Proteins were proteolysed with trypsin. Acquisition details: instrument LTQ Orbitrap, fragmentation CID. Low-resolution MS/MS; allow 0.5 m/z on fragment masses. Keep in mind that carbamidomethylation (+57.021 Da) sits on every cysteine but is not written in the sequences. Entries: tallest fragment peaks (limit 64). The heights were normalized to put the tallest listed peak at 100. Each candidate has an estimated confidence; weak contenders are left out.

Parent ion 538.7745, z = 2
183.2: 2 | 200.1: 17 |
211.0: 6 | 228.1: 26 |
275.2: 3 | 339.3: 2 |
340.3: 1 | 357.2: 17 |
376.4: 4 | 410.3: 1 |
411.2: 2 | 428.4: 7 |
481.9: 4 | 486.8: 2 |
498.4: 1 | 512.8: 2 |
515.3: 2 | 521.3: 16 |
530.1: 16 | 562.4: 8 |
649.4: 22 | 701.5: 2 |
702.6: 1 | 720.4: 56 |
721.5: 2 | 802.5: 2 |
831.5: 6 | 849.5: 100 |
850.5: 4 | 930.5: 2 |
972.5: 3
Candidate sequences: {"NLEASWTGAK": "99%"}
Modified residues: none; Formula: C47H73N13O16; Backbone bonds with an ion: 8 of 9; Neutral mass: 1075.534 Da
What each peak is: a_2+ or y_2-H2O+ = 200.1 | b_2+ = 228.1 | y_3+ = 275.2 | b_3+ = 357.2 | y_4+ = 376.4 | b_4-H2O+ = 410.3 | b_4+ = 428.4 | y_9++ = 481.9 | b_5+ = 515.3 | p-H2O++ = 530.1 | y_5+ = 562.4 | y_6+ = 649.4 | b_6+ = 701.5 | y_7+ = 720.4 | y_7+ iso1 = 721.5 | b_7+ = 802.5 | y_8+ = 849.5 | y_8+ iso1 = 850.5 | b_9+ = 930.5